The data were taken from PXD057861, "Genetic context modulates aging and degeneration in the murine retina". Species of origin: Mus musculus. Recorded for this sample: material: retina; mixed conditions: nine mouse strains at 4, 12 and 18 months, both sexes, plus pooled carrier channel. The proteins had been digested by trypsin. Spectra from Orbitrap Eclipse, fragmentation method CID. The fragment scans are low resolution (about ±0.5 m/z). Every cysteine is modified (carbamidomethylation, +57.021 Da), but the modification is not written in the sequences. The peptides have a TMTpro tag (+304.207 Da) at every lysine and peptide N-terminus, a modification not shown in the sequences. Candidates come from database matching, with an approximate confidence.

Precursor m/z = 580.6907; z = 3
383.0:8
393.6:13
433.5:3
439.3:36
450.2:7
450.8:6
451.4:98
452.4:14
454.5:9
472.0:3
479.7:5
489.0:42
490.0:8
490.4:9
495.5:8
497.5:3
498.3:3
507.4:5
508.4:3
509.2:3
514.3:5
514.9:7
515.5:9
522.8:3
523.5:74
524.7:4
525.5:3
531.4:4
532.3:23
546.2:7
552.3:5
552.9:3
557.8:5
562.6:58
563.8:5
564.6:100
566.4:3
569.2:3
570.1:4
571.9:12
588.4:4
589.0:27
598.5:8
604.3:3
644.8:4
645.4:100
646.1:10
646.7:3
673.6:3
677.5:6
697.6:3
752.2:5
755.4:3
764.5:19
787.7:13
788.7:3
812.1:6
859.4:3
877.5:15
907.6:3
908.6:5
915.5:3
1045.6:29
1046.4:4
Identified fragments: 451.4 -> y1 +K, 564.6 -> y2 +L, 677.5 -> y3 +I, 604.3 -> b3 +GLE, 877.5 -> b5 +CL, 439.3 -> b5++, 532.3 -> b7++ +VS, 589.0 -> b8++ +I, 645.4 -> b9++ +L, 1045.6 -> b7-H2O, 523.5 -> b7-H2O++, 489.0 -> y6++ or b6++, 764.5 -> b4 or y4, 452.4 -> y1 isotope, 1046.4 -> b7-H2O isotope
Ranking:
1. GLECLVSILK (confidence 99%)
Bonds covered: 5 of 9